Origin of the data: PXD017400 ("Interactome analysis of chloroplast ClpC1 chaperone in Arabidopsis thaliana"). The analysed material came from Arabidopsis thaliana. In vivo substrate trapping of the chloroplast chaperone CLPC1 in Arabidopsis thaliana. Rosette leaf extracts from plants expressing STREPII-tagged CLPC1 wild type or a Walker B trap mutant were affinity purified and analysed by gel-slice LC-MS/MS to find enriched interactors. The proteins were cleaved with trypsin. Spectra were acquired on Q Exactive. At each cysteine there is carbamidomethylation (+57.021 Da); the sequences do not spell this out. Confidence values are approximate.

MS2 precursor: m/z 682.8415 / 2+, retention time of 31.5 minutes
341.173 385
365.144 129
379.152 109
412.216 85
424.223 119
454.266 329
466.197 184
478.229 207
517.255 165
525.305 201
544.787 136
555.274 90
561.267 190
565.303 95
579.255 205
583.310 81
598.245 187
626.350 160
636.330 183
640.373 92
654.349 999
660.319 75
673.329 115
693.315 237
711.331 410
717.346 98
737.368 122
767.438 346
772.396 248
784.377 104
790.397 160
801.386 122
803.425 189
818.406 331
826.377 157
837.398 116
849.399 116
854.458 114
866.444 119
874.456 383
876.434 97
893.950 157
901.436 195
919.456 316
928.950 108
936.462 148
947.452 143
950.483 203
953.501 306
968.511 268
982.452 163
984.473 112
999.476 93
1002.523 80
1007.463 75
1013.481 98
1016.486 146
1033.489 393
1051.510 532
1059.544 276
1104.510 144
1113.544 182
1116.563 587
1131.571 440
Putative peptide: ALEPSGVISNYTN (near certain)
PTMs: none
Mass error: +4.8 ppm
Backbone bonds with an ion: 7 of 12
Residues the ladder does not order: A1-E3, P4-G6, T12-N13
Peak annotations: b7 at 654.349; y10 at 1051.510; b11 at 1131.571; y6 at 711.331; y10-H2O at 1033.489; b8 at 767.438; int(PSGVI) at 454.266; b10 at 968.511; y6-H2O at 693.315; int(ISNY) at 478.229; b10-H2O at 950.483; y5 at 598.245; int(SNYT) at 466.197; b7-H2O at 636.330; b11-H2O at 1113.544; a7 at 626.350; int(SNY) at 365.144; y8-H2O at 849.399; b9 at 854.458; b6 at 555.274